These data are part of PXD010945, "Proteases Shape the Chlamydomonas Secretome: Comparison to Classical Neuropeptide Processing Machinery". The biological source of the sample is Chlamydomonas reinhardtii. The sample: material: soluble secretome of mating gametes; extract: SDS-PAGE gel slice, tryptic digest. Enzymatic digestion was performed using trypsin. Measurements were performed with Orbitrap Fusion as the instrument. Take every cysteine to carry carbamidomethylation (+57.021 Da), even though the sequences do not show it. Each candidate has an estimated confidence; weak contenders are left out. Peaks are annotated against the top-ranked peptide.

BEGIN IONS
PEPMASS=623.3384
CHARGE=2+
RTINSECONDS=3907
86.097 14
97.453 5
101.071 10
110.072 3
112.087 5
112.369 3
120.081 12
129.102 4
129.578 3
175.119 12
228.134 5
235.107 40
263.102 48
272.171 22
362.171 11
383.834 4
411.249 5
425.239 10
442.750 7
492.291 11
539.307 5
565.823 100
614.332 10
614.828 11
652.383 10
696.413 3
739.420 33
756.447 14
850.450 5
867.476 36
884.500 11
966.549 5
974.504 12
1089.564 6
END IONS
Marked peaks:
Imm-L/I 86.097
Imm-Q 101.071
Imm-R-NH3 112.087
Imm-F 120.081
y1 175.119
internal-VQ 228.134
a2 235.107
b2 263.102
y2 272.171
b3 362.171
y3-NH3 411.249
y8++ 492.291
y4-NH3 539.307
y9++ 565.823
parent-H2O++ 614.332
parent-NH3++ 614.828
y5-NH3 652.383
y6-NH3 739.420
y6 756.447
y7-NH3 867.476
y7 884.500
y8-NH3 966.549
b8 974.504
Likeliest peptide: DFVQSLQRPR (99%)
PTMs: none; Formula: C54H88N18O16; Calculated monoisotopic mass: 1244.6626 Da; Explained intensity: 89%; Cleavages seen: 6 of 9; Order not shown by the fragments: S5-R8